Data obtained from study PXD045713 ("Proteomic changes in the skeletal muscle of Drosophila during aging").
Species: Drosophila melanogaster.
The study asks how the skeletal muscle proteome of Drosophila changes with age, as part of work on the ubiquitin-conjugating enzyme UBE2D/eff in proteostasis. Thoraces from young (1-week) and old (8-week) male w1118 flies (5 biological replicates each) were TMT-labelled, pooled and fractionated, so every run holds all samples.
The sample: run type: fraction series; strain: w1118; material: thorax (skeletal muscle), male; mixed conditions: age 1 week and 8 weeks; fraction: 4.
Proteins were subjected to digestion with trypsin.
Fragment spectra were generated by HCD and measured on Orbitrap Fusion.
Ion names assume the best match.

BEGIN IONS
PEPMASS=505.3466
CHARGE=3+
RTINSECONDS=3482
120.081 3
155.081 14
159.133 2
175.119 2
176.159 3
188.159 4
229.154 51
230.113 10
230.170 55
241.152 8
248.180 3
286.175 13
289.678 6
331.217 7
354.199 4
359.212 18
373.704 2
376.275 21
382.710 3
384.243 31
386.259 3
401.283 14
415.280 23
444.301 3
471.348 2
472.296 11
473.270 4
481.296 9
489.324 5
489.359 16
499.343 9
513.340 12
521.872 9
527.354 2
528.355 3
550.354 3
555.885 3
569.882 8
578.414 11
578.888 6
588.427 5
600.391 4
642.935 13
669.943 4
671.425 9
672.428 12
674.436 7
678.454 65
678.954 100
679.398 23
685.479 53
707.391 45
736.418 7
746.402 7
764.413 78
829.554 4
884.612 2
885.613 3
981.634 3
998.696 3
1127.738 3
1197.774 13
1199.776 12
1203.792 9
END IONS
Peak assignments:
y1	376.275
y2	489.359
y3	588.427
y4	685.479
y5^2+	521.872
y6^2+	578.414
b1	359.212
b2	472.296
b3	829.554
b3^2+	415.280
b5^2+	513.340
b6^2+	569.882
y2-18	471.348
a1	331.217
a2	444.301
precursor-18^3+	499.343
cleaved tag	230.170
Possible identities:
* [+229.1629]-ELK[+229.1629]PVLK[+229.1629] (99%)
Elemental formula: C63[13C]12H131N12[15N]3O16 | Calculated monoisotopic mass: 1513.0212 Da | Intensity explained: 30% | Cleavages seen: 6 of 6 | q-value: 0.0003